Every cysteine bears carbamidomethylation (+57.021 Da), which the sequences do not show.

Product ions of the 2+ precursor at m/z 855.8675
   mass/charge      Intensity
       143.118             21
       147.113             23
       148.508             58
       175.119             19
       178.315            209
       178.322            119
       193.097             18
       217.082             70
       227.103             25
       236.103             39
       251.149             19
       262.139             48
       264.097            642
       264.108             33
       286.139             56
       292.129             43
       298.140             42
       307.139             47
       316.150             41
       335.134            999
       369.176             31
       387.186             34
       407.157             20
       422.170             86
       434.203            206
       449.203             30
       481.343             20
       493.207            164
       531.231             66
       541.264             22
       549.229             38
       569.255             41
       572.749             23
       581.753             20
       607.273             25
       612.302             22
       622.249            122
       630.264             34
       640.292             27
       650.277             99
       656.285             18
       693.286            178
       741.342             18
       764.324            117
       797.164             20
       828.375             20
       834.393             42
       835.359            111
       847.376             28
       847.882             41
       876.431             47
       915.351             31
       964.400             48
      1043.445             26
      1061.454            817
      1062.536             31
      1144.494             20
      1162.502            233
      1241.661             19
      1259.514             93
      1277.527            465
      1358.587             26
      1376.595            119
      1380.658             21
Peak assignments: 147.113 [y1 +K], 262.139 [y2 +D], 422.170 [y3 +C], 493.207 [y4 +A], 622.249 [y5 +E], 693.286 [y6 +A], 764.324 [y7 +A], 835.359 [y8 +A], 964.400 [y9 +E], 1061.454 [y10 +P], 531.231 [y10++], 1162.502 [y11 +T], 581.753 [y11++], 1277.527 [y12 +D], 1376.595 [y13 +V], 264.097 [b2 +[Carbamyl]-GY], 335.134 [b3 +A], 434.203 [b4 +V], 549.229 [b5 +D], 650.277 [b6 +T], 1043.445 [y10-H2O], 1144.494 [y11-H2O], 572.749 [y11-H2O++], 1259.514 [y12-H2O], 630.264 [y12-H2O++], 1358.587 [y13-H2O], 236.103 [a2], 307.139 [a3], 217.082 [int(DT)], 227.103 [int(PE)], 286.139 [int(AVD)], 298.140 [int(PEA)], 316.150 [int(VDT)], 369.176 [int(PEAA)], 387.186 [int(AVDT)], 449.203 [int(YAVD)], 569.255 [int(PEAAAE)]
Hits:
- [Carbamyl]-GYAVDTPEAAAEACDK: highly likely
Mods: carbamylation on the N-terminus; Theoretical neutral mass: 1709.7203 Da; Mass error: +0.1 ppm; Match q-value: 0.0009; Precursor neutral mass: 1709.720 Da; Order not fixed by the main ion series: G1-Y2

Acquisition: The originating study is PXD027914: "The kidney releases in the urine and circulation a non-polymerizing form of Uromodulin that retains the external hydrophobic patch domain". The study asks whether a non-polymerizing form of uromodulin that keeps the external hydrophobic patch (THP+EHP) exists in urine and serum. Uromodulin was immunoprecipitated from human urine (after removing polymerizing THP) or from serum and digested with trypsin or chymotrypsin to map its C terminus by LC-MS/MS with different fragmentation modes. Recorded for this sample: organism: Homo sapiens; method: Orbitrap Fusion Lumos, trypsin digest, EThcD. Proteins were subjected to digestion with trypsin. Fragment ions were generated by HCD.